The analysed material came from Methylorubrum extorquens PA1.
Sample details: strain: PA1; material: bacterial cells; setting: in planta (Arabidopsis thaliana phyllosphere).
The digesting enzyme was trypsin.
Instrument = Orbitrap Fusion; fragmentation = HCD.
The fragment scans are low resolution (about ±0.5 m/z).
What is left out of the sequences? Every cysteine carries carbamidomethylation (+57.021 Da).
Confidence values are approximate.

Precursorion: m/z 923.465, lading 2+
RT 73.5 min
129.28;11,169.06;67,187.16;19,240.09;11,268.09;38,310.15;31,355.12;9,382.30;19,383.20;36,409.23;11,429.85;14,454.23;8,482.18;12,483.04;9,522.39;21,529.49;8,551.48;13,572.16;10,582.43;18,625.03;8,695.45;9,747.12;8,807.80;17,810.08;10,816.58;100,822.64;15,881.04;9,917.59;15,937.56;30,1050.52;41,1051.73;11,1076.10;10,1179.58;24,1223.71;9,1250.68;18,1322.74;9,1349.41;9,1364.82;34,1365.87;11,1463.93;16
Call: DVPAVNAEIDGQDLVYK
How sure: very high, 99%
Modified residues: none; Chemical formula: C81H128N20O29; Theoretical neutral mass: 1844.9156 Da; Share of listed intensity explained: 58%; Cleavages seen: 11 of 16; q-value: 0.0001; Precursor neutral mass: 1844.915 Da; Residues whose order the peaks leave open: D1-V2, P3-A4, G11-D13, Y16-K17
Explained peaks:
129.28  y1-H2O
187.16  a2
310.15  y2
355.12  a4
383.20  b4
409.23  y3
454.23  a5
482.18  b5
522.39  y4
816.58  y15++
822.64  y7
937.56  y8
1050.52  y9
1179.58  y10
1250.68  y11
1364.82  y12
1365.87  y12 iso1
1463.93  y13